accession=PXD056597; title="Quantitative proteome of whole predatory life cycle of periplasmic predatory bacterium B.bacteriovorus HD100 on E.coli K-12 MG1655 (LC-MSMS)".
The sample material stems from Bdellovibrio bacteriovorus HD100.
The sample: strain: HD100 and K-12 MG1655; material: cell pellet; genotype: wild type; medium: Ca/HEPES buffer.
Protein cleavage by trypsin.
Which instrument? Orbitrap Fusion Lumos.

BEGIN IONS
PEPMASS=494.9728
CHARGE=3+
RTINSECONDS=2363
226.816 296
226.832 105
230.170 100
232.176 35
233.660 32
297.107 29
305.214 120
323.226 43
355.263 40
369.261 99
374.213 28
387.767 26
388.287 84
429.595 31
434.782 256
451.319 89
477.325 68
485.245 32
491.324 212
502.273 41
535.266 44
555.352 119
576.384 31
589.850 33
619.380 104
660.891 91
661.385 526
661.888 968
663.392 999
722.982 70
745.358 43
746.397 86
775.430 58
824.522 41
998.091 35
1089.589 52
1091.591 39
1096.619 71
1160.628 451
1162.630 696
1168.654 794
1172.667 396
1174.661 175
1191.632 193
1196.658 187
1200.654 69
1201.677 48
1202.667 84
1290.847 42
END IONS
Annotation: 374.213: y3, 502.273: y4, 746.397: y6, 369.261: b1^2, 434.782: b2^2, 491.324: b3^2, 555.352: b4^2, 619.380: b5^2, 485.245: y4-NH3, 305.214: cleaved tag
Top candidate: [TMTpro]-K[TMTpro]MIQQAR - very likely, 90%
PTMs: a TMTpro tag on the N-terminus and a TMTpro tag on K1
Formula: C52[13C]14H117N15[15N]4O16S
Calculated mass: 1481.8997 Da
Share of listed intensity explained: 13%
Bond coverage: 5 of 6
Protein match: Aminopeptidase N (pepN, Q6MK88)
Position in protein: 580-586
Organism: Bdellovibrio bacteriovorus
Precursor neutral mass: 1481.897 Da
Stretches of unproven order: A6-R7